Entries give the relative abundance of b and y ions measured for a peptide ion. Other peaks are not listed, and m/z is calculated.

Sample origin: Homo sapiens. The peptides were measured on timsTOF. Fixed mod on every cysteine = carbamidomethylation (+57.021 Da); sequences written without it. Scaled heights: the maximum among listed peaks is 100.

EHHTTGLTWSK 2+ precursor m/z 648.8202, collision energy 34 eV
267.109=82 = b2
404.168=75 = b3
420.224=39 = y3
505.215=55 = b4
521.272=73 = y4
634.356=85 = y5
663.285=48 = b6
691.377=100 = y6
776.369=35 = b7
792.425=64 = y7
877.416=47 = b8
893.473=77 = y8
1030.532=61 = y9
1063.496=40 = b9

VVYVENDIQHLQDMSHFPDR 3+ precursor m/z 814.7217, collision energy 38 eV
362.207=70 = b3
387.199=100 = y3
691.817=41 = y11^2
886.420=48 = b15^2
889.398=9 = y7
991.445=43 = y16^2
1040.979=50 = y17^2
1122.511=75 = y18^2

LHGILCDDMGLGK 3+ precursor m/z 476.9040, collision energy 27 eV
308.172=55 = b3
374.240=100 = y4
421.256=70 = b4
505.280=34 = y5
534.340=32 = b5
620.307=49 = y6
735.334=25 = y7
809.397=21 = b7
895.365=17 = y8
924.424=15 = b8

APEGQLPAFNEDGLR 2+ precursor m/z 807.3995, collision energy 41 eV
298.140=24 = b3
345.224=61 = y3
460.251=63 = y4
483.220=100 = b5
596.304=95 = b6
693.357=38 = b7
703.337=31 = y6
764.394=44 = b8
850.405=60 = y7
921.442=42 = y8
1018.495=52 = y9
1131.579=19 = y10
1259.638=9 = y11
1316.659=35 = y12
1445.702=34 = y13